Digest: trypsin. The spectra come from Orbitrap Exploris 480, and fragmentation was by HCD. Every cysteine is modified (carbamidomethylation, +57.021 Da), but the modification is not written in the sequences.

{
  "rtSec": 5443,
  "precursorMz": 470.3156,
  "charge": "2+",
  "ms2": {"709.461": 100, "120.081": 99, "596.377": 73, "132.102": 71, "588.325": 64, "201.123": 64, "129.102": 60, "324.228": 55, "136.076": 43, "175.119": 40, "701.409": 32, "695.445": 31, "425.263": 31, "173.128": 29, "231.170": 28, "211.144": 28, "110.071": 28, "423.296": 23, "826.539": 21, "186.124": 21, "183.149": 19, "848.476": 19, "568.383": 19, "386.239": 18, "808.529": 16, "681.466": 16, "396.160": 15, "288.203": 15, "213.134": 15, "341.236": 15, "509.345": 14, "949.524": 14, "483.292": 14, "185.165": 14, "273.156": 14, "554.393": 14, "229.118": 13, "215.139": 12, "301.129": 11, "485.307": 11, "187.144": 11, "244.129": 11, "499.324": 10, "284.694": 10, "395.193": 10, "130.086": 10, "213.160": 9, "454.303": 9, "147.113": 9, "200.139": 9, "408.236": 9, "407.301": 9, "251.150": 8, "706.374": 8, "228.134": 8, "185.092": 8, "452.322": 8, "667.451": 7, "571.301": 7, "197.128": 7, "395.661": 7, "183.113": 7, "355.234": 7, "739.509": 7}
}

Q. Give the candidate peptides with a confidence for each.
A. ISGKPILVL 0.99

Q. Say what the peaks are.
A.
* 132.10 = y1 +L
* 231.17 = y2 +V
* 554.39 = y5 +PIL
* 739.51 = y7 +GK
* 826.54 = y8 +S
* 201.12 = b2 +IS
* 386.24 = b4 +GK
* 483.29 = b5 +P
* 596.38 = b6 +I
* 709.46 = b7 +L
* 355.23 = b7 2+
* 808.53 = b8 +V
* 213.16 = y2-H2O
* 183.11 = b2-H2O
* 173.13 = a2
* 568.38 = a6
* 681.47 = a7
* 273.16 = internal SGK
* 324.23 = internal PIL
* 423.30 = internal PILV
* 452.32 = internal KPIL